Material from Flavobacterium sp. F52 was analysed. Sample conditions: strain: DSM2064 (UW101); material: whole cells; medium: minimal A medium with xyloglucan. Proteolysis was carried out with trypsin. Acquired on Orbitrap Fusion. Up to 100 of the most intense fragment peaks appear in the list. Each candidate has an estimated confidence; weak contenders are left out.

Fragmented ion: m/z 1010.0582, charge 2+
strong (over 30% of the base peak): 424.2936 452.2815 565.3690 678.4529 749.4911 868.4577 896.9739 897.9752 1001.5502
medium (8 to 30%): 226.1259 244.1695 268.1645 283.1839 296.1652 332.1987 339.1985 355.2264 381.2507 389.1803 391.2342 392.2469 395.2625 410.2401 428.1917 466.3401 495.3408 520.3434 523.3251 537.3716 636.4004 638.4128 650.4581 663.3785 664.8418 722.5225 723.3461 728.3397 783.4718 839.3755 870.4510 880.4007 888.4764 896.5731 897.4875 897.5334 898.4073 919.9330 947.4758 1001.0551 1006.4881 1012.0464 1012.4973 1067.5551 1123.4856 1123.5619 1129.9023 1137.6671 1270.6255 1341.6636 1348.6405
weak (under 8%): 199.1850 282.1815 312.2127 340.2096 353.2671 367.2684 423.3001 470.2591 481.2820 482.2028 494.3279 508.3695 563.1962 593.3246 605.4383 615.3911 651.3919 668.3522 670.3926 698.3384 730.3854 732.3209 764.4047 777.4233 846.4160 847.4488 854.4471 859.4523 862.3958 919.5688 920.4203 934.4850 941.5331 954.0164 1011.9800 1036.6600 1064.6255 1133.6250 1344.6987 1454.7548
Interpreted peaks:
y2	244.17
y3	391.23
y7	777.42
y11	1123.56
y12	1270.63
y13	1341.66
y14	1454.75
y17++	868.46
y18++	896.97
b4	381.25
b5	494.33
b6	565.37
b7	678.45
b8	749.49
b9	896.57
y9-H2O	947.48
y17-H2O++	859.45
y18-NH3++	888.48
b12-H2O	1137.67
a5	466.34
a6	537.37
a7	650.46
precursor-H2O++	1001.06
precursor-NH3++	1001.55
IGP internal	268.16
PLA internal	282.18
IAF internal	332.20
PLAI internal	395.26
First choice: IIGPLAIAFGTTSSEAVFPK
Assignment confidence: high
Mass error: -3.5 ppm
Backbone bonds with an ion: 11 of 19
Measured neutral mass: 2018.102 Da
Stretches of unproven order: G10-S13, S14-V17, P19-K20